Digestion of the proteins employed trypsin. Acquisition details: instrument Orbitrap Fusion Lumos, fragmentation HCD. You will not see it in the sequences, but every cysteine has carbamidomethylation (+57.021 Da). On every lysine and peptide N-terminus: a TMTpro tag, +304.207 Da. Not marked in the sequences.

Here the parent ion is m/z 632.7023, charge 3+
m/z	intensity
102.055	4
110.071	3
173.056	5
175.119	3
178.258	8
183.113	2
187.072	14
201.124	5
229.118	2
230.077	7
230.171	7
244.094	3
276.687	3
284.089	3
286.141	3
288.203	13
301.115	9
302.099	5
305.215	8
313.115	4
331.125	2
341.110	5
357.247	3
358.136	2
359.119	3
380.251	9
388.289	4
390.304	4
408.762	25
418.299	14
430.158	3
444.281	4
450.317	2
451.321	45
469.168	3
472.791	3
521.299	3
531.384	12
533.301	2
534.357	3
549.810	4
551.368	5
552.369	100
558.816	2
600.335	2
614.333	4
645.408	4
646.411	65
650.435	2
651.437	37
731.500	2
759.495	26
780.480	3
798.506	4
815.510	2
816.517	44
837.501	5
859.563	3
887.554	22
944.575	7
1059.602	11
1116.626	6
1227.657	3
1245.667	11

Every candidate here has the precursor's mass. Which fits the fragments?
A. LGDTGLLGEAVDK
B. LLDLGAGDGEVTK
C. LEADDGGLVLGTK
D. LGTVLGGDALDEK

B; LLDLGAGDGEVTK.

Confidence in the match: almost certain
What each peak is: imm E at 102.055, internal GD at 173.056, internal VT-H2O at 183.113, internal GE at 187.072, internal VT at 201.124, internal LD at 229.118, internal GDG at 230.077, internal AGD at 244.094, y2²⁺ at 276.687, internal DGE-H2O at 284.089, internal DLG at 286.141, internal GAGD at 301.115, internal DGE at 302.099, whole tag at 305.215, internal GDGE at 359.119, a1 at 390.304, b1 at 418.299, y1 at 451.321, b2 at 531.384, y2-H2O at 534.357, y2 at 552.369, b3 at 646.411, y3 at 651.437, a4 at 731.500, b4 at 759.495, y4 at 780.480, b5-H2O at 798.506, b5 at 816.517, y5 at 837.501, a6 at 859.563, b6 at 887.554, b7 at 944.575, b8 at 1059.602, b9 at 1116.626, b10-H2O at 1227.657, b10 at 1245.667